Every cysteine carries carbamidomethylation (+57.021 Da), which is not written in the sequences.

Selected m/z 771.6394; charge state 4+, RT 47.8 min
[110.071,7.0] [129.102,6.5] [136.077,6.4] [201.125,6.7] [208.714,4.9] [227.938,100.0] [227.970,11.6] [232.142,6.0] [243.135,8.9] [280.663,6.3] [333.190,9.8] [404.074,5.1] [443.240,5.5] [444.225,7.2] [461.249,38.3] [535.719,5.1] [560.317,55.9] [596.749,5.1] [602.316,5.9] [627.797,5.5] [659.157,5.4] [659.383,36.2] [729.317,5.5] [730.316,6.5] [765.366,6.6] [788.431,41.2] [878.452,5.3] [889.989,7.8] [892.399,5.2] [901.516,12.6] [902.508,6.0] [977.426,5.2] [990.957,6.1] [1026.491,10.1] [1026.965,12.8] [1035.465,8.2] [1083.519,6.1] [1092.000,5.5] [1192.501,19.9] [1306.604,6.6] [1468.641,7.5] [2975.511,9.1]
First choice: YLEHGEYEGNLYGTKIDSILEVVQTGR
Est. probability: 99%
Elemental formula: C137H211N35O46 | Monoisotopic mass: 3082.5247 Da | Cleavages seen: 13 of 26 | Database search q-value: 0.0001 | Order not shown by the fragments: Y1-E6, E8-N10, G13-S18, G26-R27
Peak labels: 110.071 -> immonium H | 136.077 -> immonium Y | 201.125 -> internal SI | 232.142 -> y2 | 243.135 -> internal LE | 280.663 -> y5²⁺ | 333.190 -> y3 | 443.240 -> y4-H2O | 444.225 -> y4-NH3 | 461.249 -> y4 | 560.317 -> y5 | 596.749 -> b10²⁺ | 659.383 -> y6 | 729.317 -> b6 | 788.431 -> y7 | 889.989 -> y16²⁺ | 892.399 -> b7 | 901.516 -> y8 | 1026.491 -> b18-H2O²⁺ | 1026.965 -> b18-NH3²⁺ | 1035.465 -> b18²⁺ | 1083.519 -> b19-NH3²⁺ | 1192.501 -> b10 | 1468.641 -> b12

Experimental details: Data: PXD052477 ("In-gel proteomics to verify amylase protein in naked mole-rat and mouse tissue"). The study covers Mus musculus and Heterocephalus glaber. The sample: extract: in-gel tryptic digest. Protein digestion was performed with trypsin. MS/MS on Orbitrap Exploris 480, fragmentation by HCD.